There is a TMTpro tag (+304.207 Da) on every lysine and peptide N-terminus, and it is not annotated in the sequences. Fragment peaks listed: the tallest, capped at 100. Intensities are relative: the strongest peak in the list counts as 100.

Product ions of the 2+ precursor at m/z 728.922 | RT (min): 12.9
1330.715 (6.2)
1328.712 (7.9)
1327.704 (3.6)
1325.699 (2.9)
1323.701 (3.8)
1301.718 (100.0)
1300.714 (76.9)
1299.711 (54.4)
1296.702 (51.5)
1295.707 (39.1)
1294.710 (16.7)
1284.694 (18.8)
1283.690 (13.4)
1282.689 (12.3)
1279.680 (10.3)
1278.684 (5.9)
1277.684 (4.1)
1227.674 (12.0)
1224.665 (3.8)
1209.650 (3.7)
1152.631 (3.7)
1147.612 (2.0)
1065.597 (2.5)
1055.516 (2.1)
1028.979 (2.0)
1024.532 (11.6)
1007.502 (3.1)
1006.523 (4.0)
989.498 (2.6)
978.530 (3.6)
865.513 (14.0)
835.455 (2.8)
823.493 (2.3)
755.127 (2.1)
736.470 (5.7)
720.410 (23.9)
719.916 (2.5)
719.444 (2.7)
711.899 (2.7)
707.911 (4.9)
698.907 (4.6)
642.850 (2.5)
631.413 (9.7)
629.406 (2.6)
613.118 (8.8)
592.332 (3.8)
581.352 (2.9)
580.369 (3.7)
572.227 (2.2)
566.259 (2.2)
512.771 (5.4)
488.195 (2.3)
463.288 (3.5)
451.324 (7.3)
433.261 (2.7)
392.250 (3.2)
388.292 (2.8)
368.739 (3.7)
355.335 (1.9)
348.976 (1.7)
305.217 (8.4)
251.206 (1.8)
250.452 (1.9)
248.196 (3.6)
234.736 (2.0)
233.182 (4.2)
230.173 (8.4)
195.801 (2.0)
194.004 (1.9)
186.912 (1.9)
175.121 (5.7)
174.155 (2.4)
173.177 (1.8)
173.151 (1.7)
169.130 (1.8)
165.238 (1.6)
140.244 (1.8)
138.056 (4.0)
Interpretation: SAEEREK
P(correct): 0.90
Mods: only the fixed ones; Monoisotopic mass: 1455.8179 Da; Intensity explained: 14%
Peak assignments: {"720.410": "prec-NH3²⁺", "865.513": "y_4", "305.217": "tag ion", "451.324": "y_1", "736.470": "y_3", "1006.523": "b_6", "592.332": "b_3", "580.369": "y_2", "978.530": "a_6", "463.288": "b_2", "392.250": "b_1", "719.444": "y_3-NH3", "433.261": "y_4²⁺", "989.498": "b_6-NH3", "719.916": "prec-H2O²⁺", "1065.597": "y_6"}

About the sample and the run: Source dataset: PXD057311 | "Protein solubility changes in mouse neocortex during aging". Origin (species): Mus musculus. Sample details: run type: fraction series; material: neocortex; fraction: basic pH fraction 42. The protein sample was treated with trypsin for digestion. Run on Orbitrap Exploris 480, fragmented with HCD.